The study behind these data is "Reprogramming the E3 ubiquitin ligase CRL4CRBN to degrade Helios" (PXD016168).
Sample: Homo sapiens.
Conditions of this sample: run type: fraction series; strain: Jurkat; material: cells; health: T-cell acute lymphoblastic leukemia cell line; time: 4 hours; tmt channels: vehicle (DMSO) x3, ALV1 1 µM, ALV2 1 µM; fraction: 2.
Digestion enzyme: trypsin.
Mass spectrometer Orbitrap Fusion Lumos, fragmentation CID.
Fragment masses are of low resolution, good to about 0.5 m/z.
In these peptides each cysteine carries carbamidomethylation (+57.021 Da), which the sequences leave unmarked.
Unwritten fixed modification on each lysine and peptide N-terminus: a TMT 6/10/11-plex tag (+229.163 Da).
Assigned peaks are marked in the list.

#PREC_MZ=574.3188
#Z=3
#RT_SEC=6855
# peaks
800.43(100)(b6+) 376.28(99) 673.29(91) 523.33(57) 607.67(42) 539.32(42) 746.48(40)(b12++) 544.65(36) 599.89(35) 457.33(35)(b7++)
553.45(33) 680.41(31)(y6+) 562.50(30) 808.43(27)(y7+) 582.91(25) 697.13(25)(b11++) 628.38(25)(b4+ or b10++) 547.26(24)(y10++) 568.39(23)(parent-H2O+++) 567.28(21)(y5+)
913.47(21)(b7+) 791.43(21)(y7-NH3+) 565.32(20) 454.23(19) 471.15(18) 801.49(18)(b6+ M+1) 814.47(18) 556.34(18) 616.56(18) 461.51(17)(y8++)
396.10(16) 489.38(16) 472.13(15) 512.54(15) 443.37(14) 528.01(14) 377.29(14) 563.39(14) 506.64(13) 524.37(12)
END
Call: LEVGGDIQLTHVQT[Dehydrated], tentative, 55%; or LEVGGDIQLT[Dehydrated]HVQT, doubtful, 20%; or something else, doubtful, 25%
These differ only in where the modification sits.